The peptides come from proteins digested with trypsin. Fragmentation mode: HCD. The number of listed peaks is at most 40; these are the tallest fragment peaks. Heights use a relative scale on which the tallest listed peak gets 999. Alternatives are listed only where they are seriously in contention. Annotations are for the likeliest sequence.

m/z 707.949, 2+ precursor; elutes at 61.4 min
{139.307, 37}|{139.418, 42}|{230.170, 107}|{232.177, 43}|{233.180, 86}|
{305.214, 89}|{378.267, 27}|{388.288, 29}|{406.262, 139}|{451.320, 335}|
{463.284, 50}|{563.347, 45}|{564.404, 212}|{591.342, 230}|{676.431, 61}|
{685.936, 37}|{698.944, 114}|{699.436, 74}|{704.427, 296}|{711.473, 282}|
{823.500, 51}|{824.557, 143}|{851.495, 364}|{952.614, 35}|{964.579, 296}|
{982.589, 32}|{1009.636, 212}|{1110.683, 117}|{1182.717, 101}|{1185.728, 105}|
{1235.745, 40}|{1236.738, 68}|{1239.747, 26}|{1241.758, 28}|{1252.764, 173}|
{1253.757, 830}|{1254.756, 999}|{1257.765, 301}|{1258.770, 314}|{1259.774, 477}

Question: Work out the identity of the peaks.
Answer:
451.320 → y1 +K[+304.2071]
564.404 → y2 +L
711.473 → y3 +F
824.557 → y4 +L
952.614 → y5 +Q
1009.636 → y6 +G
406.262 → b1 +[+304.2071]-T
463.284 → b2 +G
591.342 → b3 +Q
704.427 → b4 +L
851.495 → b5 +F
964.579 → b6 +L
378.267 → a1
563.347 → a3
676.431 → a4
823.500 → a5
698.944 → prec-H2O^2
699.436 → prec-NH3^2
305.214 → intact tag

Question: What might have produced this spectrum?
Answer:
#1 [+304.2071]-TGQLFLK[+304.2071], probability 0.99

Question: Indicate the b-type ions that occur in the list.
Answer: b1, b2, b3, b4, b5 and b6.

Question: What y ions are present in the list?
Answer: y1, y2, y3, y4, y5 and y6.

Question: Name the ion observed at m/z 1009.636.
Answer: The ion observed at m/z 1009.636 is y6. It represents the last 6 residues (GQLFLK), charge 1+.